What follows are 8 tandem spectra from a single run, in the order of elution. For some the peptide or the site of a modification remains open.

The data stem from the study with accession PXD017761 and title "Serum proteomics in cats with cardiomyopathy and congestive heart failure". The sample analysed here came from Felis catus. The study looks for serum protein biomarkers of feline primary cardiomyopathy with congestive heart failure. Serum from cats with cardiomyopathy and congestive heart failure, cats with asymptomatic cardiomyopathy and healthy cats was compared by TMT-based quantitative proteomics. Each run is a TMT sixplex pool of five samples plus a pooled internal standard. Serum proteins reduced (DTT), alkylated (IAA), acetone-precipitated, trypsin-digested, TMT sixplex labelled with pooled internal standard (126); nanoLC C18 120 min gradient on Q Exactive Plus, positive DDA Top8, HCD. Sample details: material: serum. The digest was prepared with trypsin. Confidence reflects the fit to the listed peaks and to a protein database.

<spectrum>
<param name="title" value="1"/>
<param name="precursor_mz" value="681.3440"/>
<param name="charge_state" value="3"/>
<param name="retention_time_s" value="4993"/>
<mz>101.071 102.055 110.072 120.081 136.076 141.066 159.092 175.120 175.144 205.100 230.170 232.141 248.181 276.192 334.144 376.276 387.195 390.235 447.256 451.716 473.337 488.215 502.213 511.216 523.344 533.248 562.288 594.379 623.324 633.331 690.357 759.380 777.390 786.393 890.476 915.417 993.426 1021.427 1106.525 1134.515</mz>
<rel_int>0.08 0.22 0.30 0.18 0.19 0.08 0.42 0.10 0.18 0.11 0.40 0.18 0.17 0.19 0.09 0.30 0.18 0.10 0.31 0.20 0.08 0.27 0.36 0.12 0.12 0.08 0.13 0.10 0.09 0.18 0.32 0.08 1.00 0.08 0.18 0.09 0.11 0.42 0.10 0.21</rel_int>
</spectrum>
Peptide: (tmt)-TEYYEEQM(ox)QAFK(tmt) as its M+1 isotope, probability 65%
Fragment ions: 101.07: imm(Q) | 102.06: imm(E) | 120.08: imm(F) | 136.08: imm(Y) | 230.17: intact tag | 376.28: y1+ | 523.34: y2+ | 594.38: y3+ | 623.32: b3+ | 786.39: b4+ | 915.42: b5+

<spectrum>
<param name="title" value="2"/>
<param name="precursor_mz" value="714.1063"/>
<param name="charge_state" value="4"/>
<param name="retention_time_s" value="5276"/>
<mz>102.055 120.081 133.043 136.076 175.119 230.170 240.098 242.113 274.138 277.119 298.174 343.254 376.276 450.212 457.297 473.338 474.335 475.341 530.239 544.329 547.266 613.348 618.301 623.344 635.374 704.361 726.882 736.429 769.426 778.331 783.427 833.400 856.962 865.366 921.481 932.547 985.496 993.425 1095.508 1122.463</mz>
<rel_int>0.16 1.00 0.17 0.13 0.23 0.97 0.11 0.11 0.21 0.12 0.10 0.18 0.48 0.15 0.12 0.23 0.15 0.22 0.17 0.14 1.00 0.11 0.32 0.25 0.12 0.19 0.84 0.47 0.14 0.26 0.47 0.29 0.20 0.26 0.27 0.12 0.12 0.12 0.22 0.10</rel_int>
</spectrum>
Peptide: (tmt)-INSC(cam)EFDK(tmt)IFEQSC(cam)AP(ox)GSMR as its M+3 isotope, probability 80% or (tmt)-INSC(cam)EFDK(tmt)IFEQSC(cam)APGSM(ox)R as its M+3 isotope, probability 10%
Fragment ions (best match): 102.06: imm(E) | 120.08: imm(F) | 133.04: imm(C(cam)) | 175.12: y1+ | 230.17: intact tag | 242.11: int. AP(ox)G | 277.12: int. EF | 343.25: b1+ | 450.21: y4+ | 457.30: b2+ | 544.33: b3+ | 704.36: b4+ | 726.88: b8++ | 783.43: b9++ | 833.40: b5+ | 856.96: b10++ | 921.48: b11++ | 1095.51: b7+

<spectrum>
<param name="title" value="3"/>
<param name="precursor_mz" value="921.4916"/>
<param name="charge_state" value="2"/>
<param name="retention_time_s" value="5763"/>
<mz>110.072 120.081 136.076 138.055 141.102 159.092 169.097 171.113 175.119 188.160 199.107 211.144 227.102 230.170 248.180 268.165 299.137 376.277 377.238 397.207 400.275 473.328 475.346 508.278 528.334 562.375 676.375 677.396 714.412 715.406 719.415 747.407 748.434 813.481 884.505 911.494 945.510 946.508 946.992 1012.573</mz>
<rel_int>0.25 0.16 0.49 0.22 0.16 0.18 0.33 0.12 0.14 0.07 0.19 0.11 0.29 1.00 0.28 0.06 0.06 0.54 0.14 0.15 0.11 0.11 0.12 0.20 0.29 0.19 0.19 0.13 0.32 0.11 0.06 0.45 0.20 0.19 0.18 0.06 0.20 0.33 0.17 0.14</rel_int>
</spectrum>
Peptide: (tmt)-IGGN(deam)GGSTGYADSVK(tmt), probability 65% or (tmt)-IGGNGGSTGYADSVK(tmt) as its M+1 isotope, probability 25%
Fragment ions (best match): 136.08: imm(Y) | 230.17: intact tag | 376.28: y1+ | 400.28: b2+ | 475.35: y2+ | 562.38: y3+ | 677.40: y4+ | 748.43: y5+ | 911.49: y6+

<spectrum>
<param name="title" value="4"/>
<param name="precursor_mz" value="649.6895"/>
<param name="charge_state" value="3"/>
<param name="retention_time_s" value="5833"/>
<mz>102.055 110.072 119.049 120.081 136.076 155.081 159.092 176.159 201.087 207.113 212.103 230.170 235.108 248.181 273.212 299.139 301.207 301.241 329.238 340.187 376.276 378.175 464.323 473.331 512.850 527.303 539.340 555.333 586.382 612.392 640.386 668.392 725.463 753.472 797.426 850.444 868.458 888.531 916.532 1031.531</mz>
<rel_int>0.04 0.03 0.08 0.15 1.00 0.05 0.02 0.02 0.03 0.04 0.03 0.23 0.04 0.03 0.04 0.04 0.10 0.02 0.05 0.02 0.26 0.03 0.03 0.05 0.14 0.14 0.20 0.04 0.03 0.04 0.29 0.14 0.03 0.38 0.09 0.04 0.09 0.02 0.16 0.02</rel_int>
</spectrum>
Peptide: (tmt)-APELLYYAEEYK(tmt), probability 99%
Fragment ions: 102.06: imm(E) | 136.08: imm(Y) | 201.09: int. AE | 207.11: int. YA-CO | 230.17: intact tag | 235.11: int. YA | 273.21: a1+ | 301.21: b1+ | 340.19: int. PEL | 376.28: y1+ | 527.30: b3+ | 539.34: y2+ | 612.39: a4+ | 640.39: b4+ | 753.47: b5+ | 797.43: y4+ | 850.44: y5-H2O+ | 868.46: y5+ | 916.53: b6+ | 1031.53: y6+

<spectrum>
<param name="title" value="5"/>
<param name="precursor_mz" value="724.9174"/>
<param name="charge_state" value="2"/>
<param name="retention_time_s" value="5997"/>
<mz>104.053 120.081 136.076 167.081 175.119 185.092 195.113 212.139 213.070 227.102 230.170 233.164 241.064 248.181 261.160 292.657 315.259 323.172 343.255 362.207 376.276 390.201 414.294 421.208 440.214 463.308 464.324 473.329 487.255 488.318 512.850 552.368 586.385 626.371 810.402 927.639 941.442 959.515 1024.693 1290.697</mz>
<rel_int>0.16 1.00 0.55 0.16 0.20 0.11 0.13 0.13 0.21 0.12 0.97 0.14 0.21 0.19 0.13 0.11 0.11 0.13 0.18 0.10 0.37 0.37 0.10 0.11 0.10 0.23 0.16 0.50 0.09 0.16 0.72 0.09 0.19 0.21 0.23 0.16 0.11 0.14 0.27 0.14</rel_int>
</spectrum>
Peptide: (tmt)-LAMAVEDIISR as its M+2 isotope, probability 60%
Fragment ions: 104.05: imm(M) | 175.12: y1+ | 230.17: intact tag | 315.26: a1+ | 343.26: b1+ | 414.29: b2+ | 488.32: y4+ | 959.52: b7+

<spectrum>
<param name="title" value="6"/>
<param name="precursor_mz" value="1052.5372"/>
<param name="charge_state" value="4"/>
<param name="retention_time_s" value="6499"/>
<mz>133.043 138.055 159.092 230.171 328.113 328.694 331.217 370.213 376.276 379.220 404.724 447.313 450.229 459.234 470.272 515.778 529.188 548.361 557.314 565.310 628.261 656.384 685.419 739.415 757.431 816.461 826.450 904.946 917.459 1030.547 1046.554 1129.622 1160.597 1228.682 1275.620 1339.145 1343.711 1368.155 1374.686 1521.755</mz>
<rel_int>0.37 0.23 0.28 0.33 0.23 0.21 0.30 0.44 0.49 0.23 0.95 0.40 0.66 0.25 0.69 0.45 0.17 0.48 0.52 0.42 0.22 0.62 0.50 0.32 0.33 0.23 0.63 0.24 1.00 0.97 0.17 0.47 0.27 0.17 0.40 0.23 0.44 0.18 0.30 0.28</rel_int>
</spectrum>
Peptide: (tmt)-TPEVTC(cam)LVVDLGP(ox)DDSNVQITWFVDNTEMHTAK(tmt) as its M+1 isotope, probability 90%
Fragment ions: 133.04: imm(C(cam)) | 159.09: imm(W) | 230.17: intact tag | 331.22: b1+ | 376.28: y1+ | 447.31: y2+ | 548.36: y3+ | 557.31: b3+ | 656.38: b4+ | 685.42: y4+ | 739.42: b5-H2O+ | 757.43: b5+ | 816.46: y5+ | 904.95: y13++ | 917.46: b6+ | 1030.55: b7+ | 1046.55: y7+ | 1129.62: b8+ | 1160.60: y8+ | 1228.68: b9+ | 1275.62: y9+ | 1343.71: b10+ | 1374.69: y10+ | 1521.76: y11+

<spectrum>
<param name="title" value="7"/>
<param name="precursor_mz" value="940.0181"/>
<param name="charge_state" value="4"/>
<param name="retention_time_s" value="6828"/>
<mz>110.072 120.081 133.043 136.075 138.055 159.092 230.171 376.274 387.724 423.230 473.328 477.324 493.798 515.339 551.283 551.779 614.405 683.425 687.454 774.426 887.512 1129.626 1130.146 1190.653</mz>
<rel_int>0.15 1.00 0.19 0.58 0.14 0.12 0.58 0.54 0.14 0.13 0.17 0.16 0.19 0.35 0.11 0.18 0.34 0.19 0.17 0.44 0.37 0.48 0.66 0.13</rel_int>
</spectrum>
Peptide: (tmt)-ATLVC(cam)LVSDFYPSGLTVAWK(tmt)EDGTPITK(tmt) as its M+1 isotope, probability 90%
Fragment ions: 120.08: imm(F) | 133.04: imm(C(cam)) | 136.08: imm(Y) | 159.09: imm(W) | 230.17: intact tag | 376.27: y1+ | 477.32: y2+ | 515.34: b3+ | 614.41: b4+ | 687.45: y4+ | 774.43: b5+ | 887.51: b6+ | 1129.63: y17++

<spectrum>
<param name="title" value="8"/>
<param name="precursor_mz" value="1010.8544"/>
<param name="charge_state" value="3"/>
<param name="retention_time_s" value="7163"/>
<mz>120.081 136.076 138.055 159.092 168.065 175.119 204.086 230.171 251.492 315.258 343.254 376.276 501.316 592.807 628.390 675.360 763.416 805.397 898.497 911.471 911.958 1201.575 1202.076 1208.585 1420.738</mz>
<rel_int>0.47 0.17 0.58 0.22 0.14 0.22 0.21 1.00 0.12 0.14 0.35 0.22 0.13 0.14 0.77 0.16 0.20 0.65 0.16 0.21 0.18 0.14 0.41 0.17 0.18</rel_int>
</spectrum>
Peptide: (tmt)-ILGDMRPGDYFDLVLFGSEVQSWR as its M+1 isotope, probability 90%
Fragment ions: 120.08: imm(F) | 136.08: imm(Y) | 159.09: imm(W) | 175.12: y1+ | 230.17: intact tag | 315.26: a1+ | 343.25: b1+ | 592.81: b9++ | 628.39: b4+ | 675.36: y5+ | 805.40: b12++ | 898.50: b6-NH3+ | 911.47: b14++ | 1201.58: y20++ | 1202.08: y20++ isotope | 1208.59: y10+ | 1420.74: y12+